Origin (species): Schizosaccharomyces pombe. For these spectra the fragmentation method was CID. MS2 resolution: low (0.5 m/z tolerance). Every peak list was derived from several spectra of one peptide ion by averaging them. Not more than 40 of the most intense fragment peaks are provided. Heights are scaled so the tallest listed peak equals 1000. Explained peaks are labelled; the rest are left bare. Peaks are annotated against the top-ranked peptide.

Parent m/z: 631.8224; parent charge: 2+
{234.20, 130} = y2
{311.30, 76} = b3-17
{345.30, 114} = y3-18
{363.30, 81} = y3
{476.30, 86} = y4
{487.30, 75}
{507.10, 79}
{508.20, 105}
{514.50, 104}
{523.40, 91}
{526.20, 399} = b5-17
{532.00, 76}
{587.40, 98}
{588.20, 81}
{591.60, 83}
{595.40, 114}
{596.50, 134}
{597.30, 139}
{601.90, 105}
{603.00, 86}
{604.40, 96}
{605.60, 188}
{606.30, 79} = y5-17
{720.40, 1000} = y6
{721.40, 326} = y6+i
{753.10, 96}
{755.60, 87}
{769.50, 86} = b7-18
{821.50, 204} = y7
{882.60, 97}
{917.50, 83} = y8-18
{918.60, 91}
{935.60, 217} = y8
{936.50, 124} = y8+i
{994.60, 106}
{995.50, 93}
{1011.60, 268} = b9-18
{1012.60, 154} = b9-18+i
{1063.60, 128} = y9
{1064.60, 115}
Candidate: QAQNTPFLESK (confidence 0.99)
Modified residues: none | Molecular formula: C55H87N15O19 | Theoretical neutral mass: 1261.6303 Da | Matched intensity: 60% | Backbone bonds with an ion: 7 of 10 | Protein: Uncharacterized protein PB1A10.13 (SPAPB1A10.13, Q9HDX7) | Location: 232-242 | Residues whose order the peaks leave open: Q1-A2, P6-F7, S10-K11